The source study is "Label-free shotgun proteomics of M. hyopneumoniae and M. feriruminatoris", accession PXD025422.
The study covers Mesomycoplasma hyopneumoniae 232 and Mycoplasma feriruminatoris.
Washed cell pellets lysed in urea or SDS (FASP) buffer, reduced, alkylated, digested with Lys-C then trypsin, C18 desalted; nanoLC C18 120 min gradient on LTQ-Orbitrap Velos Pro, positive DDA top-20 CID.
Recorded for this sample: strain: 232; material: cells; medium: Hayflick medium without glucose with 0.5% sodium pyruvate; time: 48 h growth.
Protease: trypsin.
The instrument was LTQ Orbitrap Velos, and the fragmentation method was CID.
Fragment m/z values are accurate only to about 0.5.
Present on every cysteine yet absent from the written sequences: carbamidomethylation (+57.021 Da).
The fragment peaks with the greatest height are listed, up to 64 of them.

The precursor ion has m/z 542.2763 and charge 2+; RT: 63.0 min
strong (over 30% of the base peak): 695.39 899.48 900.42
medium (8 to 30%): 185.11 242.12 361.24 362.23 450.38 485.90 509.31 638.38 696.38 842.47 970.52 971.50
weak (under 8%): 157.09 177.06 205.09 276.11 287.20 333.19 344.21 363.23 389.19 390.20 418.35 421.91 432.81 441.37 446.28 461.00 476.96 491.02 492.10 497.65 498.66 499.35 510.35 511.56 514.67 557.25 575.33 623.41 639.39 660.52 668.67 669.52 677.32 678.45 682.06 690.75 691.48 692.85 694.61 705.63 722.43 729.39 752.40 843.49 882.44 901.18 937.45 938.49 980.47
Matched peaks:
362.23,y3+
509.31,y4+
638.38,y5+
695.39,y6+
842.47,y7+
421.91,y7++
899.48,y8+
450.38,y8++
970.52,y9+
485.90,y9++
185.11,b2+
242.12,b3+
389.19,b4+
446.28,b5+
575.33,b6+
722.43,b7+
937.45,b9+
344.21,y3-H2O+
157.09,a2+
361.24,a4+
418.35,a5+
363.23,y3+ iso1
390.20,b4+ iso1
510.35,y4+ iso1
639.39,y5+ iso1
696.38,y6+ iso1
843.49,y7+ iso1
900.42,y8+ iso1
971.50,y9+ iso1
Candidate peptides:
1. IAGFGEFSQK (prob. 99%)
Explained intensity: 84% | Backbone bonds with an ion: 8 of 9 | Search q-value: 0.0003 | Taxon: Mesomycoplasma hyopneumoniae | Measured neutral mass: 1082.538 Da